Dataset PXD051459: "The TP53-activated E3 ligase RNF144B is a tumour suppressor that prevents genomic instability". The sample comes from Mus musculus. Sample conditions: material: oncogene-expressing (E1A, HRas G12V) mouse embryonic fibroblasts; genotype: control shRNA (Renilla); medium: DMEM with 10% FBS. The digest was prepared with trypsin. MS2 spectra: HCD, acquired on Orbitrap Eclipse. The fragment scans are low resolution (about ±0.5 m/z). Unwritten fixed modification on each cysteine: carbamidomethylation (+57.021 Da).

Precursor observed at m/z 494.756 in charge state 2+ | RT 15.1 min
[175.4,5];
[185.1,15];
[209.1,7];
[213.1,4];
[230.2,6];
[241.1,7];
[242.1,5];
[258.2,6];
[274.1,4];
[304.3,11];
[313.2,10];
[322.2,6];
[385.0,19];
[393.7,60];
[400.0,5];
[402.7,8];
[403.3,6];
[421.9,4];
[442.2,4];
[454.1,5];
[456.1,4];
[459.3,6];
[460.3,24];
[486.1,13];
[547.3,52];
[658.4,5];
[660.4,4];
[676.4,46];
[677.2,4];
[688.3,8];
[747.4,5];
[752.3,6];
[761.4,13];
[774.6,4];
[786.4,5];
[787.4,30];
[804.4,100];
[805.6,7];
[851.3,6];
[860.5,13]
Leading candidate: AIQESGVER, 99%
Modified residues: none | Molecular formula: C40H69N13O16 | Share of listed intensity explained: 72% | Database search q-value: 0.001 | Taxon: Mus musculus | Residues the ladder does not order: E8-R9
Marked peaks:
185.1  b2
274.1  y5 2+
304.3  y2
313.2  b3
393.7  y7-H2O 2+
402.7  y7 2+
403.3  y3
442.2  b4
459.3  y8 2+
460.3  y4
486.1  parent-H2O 2+
547.3  y5
658.4  y6-H2O
676.4  y6
677.2  y6 iso1
787.4  y7-NH3
804.4  y7